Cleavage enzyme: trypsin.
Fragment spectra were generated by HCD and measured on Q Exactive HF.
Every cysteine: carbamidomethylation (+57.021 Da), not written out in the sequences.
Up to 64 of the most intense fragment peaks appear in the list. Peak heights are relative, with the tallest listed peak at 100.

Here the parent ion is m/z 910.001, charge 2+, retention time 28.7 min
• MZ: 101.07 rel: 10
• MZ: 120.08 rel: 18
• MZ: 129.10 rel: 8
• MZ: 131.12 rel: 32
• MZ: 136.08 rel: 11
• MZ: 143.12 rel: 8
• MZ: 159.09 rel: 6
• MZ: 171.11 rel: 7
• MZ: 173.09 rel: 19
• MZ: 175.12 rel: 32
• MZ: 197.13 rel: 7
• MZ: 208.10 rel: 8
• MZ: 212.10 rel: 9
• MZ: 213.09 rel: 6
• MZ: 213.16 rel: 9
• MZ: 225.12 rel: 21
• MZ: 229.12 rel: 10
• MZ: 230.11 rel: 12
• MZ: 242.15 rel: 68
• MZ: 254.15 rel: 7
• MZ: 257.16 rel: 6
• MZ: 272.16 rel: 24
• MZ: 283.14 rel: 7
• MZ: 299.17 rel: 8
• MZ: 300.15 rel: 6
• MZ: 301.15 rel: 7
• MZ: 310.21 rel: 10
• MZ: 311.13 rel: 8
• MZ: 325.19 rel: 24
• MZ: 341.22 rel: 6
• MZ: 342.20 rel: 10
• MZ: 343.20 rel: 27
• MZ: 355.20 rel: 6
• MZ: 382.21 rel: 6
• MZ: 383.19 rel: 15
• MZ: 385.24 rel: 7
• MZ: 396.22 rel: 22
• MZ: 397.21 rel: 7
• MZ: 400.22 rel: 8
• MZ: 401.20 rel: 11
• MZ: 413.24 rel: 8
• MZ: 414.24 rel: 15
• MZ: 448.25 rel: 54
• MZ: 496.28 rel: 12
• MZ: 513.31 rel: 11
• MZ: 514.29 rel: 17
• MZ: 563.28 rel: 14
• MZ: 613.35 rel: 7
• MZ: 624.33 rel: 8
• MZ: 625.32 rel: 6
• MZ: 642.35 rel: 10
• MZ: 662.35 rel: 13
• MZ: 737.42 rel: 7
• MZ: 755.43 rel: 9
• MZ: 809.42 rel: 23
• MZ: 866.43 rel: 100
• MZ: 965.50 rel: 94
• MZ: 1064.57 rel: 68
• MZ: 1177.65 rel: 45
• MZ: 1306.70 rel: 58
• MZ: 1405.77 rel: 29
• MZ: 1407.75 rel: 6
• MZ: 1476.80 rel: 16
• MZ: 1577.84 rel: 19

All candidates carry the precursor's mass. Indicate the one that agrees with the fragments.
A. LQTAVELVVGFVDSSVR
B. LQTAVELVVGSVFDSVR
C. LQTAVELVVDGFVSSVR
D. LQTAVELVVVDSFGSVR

A, namely LQTAVELVVGFVDSSVR. The b and y ion matches total 19 for A, 16 for B, 16 for C and 15 for D.

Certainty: almost certain, 99%
Explained peaks:
101.07	immonium Q
120.08	immonium F
143.12	internal-AV-CO
171.11	internal-AV
173.09	internal-TA
175.12	y1
212.10	internal-QT-H2O
213.16	internal-LV
225.12	b2-NH3
229.12	internal-VE
230.11	internal-QT
242.15	b2
254.15	internal-TAV-H2O
257.16	y2-NH3
272.16	internal-TAV
283.14	internal-QTA-H2O
300.15	internal-AVE
301.15	internal-QTA
325.19	b3-H2O
342.20	internal-VEL
343.20	b3
396.22	b4-H2O
397.21	b4-NH3
401.20	internal-TAVE
413.24	internal-AVEL
414.24	b4
448.25	y4
496.28	b5-NH3
513.31	b5
563.28	y5
624.33	b6-H2O
625.32	b6-NH3
642.35	b6
662.35	y6
737.42	b7-H2O
755.43	b7
809.42	y7
866.43	y8
965.50	y9
1064.57	y10
1177.65	y11
1306.70	y12
1405.77	y13
1476.80	y14
1577.84	y15